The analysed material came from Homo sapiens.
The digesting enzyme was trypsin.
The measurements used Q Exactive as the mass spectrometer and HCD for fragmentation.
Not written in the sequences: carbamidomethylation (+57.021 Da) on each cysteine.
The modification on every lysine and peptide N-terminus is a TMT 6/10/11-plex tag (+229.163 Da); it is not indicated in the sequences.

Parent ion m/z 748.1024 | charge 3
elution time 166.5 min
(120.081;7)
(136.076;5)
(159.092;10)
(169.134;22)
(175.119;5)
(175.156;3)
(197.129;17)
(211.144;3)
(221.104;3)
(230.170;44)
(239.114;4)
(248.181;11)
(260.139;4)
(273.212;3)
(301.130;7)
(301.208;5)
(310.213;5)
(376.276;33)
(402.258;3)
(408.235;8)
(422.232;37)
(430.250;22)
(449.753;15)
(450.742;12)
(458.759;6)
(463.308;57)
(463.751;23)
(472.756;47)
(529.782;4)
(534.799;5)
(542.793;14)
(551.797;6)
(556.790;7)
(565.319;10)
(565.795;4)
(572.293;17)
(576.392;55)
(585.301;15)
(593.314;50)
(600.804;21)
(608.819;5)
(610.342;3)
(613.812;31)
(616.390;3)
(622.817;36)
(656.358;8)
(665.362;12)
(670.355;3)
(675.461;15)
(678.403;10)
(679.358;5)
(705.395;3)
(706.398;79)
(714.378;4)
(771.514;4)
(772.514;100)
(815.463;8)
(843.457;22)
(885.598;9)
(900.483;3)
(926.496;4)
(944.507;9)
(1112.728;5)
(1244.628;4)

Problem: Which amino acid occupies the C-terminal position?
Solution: K, lysine.

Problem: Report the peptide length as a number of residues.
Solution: Its length is 16 residues.

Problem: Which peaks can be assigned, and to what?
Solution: 376.276 y(1) +K | 463.308 y(2) +S | 576.392 y(3) +I | 675.461 y(4) +V | 772.514 y(5) +P | 885.598 y(6) +L | 1112.728 y(9) +GGL | 301.208 b(1) +A | 430.250 b(2) +E | 593.314 b(3) +Y | 706.398 b(4) +L | 843.457 b(5) +H | 422.232 b(5)++ | 944.507 b(6) +T | 472.756 b(6)++ | 565.795 b(7)++ +W | 1244.628 b(9) +GG | 622.817 b(9)++ | 679.358 b(10)++ +L | 926.496 b(6)-H2O | 463.751 b(6)-H2O++ | 556.790 b(7)-H2O++ | 585.301 b(8)-H2O++ | 613.812 b(9)-H2O++ | 670.355 b(10)-H2O++ | 273.212 a(1) | 402.258 a(2) | 565.319 a(3) | 678.403 a(4) | 815.463 a(5) | 169.134 int. PV-CO | 197.129 int. PV | 211.144 int. LP | 221.104 int. HT-H2O | 239.114 int. HT | 301.130 int. WGG | 310.213 int. LPV | 136.076 immonium Y | 159.092 immonium W | 230.170 tag ion

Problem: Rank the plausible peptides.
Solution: AEYLHTWGGLLPVISK
Conf.: very strong

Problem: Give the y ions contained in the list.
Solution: y1, y2, y3, y4, y5, y6 and y9.